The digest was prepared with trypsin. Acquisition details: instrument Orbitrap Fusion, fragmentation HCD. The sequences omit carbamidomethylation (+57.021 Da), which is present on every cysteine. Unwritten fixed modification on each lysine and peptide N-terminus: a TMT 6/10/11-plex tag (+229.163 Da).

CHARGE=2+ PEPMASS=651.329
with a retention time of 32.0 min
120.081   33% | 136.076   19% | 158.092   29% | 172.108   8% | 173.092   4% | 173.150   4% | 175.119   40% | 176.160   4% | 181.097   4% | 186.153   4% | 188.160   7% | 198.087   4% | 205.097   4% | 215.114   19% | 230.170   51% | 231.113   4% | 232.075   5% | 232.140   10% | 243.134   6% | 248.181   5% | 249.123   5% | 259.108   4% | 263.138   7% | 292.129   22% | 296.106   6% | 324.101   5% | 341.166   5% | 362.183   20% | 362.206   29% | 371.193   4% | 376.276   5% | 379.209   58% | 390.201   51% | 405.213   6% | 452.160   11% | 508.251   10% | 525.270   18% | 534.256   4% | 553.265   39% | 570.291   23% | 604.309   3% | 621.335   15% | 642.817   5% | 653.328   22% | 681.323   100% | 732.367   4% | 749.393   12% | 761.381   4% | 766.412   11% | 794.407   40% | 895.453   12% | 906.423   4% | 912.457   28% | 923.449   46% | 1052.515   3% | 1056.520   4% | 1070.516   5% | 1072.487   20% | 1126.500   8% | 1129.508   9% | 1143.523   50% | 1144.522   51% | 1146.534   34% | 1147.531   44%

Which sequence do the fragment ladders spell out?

The precursor at m/z 651.329 with charge 2+ has a neutral mass of 1300.643 Da.

Starting from water plus a proton (19.018), the y series reads from the C-terminus:
y1 175.119: +156.101 = R
y2 232.140: +57.021 = G
y3 379.209: +147.069 = F
y4 508.251: +129.042 = E
y5 621.335: +113.084 = L/I
y6 749.393: +128.058 = Q
y7 912.457: +163.064 = Y
Beyond the last y ion, up to the whole peptide (MH+): 389.19 = C(+57.02) with the terminal +229.16

b ions: N-terminus first, starting mass one proton (1.007):
b1 390.201: +389.194 = C(+57.02) with the terminal +229.16
b2 553.265: +163.064 = Y
b3 681.323: +128.058 = Q
b4 794.407: +113.084 = L/I
b5 923.449: +129.042 = E
b6 1070.516: +147.067 = F
The gap from the last b ion to the whole peptide (MH+, less water) is 213.12, which corresponds to tentatively G + R, or N + V, order unknown

The peptide comes out as CYQLEFGR, calculated mass 1300.644 Da. These steps cannot tell L from I.

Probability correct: 99%
Ions assigned:
681.323  b3
379.209  y3
230.170  tag ion
390.201  b1
923.449  b5
175.119  y1
794.407  b4
553.265  b2
120.081  F immonium
362.206  a1
158.092  y1-NH3
912.457  y7
653.328  a3
292.129  internal-YQ
362.183  y3-NH3
215.114  y2-NH3
136.076  Y immonium
525.270  a2
621.335  y5
749.393  y6
895.453  a5
766.412  a4
508.251  y4
232.140  y2
243.134  internal-LE
405.213  internal-YQL
1070.516  b6
642.817  p-NH3^2
371.193  internal-QLE
732.367  y6-NH3
205.097  internal-FG
534.256  internal-YQLE
906.423  b5-NH3
604.309  y5-NH3
1052.515  b6-H2O